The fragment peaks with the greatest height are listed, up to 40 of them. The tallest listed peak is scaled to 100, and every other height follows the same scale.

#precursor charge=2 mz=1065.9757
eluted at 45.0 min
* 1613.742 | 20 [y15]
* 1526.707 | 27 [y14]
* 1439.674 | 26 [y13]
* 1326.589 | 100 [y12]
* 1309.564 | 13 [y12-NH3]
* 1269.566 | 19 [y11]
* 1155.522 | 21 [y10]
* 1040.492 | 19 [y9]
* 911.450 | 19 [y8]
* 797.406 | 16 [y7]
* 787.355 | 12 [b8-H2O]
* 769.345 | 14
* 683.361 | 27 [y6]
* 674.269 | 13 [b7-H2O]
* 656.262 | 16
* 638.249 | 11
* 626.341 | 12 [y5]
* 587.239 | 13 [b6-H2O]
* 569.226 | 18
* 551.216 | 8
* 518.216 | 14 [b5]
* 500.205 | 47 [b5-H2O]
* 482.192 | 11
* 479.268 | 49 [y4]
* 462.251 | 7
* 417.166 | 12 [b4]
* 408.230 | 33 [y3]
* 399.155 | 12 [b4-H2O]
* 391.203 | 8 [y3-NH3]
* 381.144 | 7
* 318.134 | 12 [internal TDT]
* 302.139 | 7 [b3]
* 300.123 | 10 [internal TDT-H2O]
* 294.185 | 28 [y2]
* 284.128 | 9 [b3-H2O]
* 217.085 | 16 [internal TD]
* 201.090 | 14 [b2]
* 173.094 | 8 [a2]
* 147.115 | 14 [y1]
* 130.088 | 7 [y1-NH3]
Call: EATDTSSLGNDENNGFANFK
ID confidence: 99%
Close rivals: nothing close
Modifications: none
Elemental formula: C88H131N25O37
Calculated mass: 2129.9138 Da
Share of listed intensity explained: 88%
Bonds covered: 18 of 19
Stretches of unproven order: E1-A2

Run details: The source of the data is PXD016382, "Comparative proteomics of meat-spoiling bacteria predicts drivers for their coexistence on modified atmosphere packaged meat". Proteolytic enzyme: trypsin. Mass spectrometer Q Exactive HF-X, fragmentation HCD.